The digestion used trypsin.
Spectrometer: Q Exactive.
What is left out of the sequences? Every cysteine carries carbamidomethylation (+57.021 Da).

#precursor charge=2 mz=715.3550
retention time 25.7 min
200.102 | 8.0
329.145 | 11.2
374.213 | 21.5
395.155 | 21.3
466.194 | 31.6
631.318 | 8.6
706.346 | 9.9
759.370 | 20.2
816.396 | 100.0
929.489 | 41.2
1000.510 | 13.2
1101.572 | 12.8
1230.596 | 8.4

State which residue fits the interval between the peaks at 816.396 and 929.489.
For a gap of 113.093, the match is leucine or isoleucine (L/I), with residue mass 113.084.

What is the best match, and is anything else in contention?
QAETALGGAAADAQR
Match probability: 0.99

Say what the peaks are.
b2 at 200.10, b3 at 329.15, y3 at 374.21, y6 at 631.32, precursor-H2O^2+ at 706.35, y8 at 759.37, y9 at 816.40, y10 at 929.49, y11 at 1000.51, y12 at 1101.57, y13 at 1230.60

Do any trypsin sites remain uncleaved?
Missed sites: 0.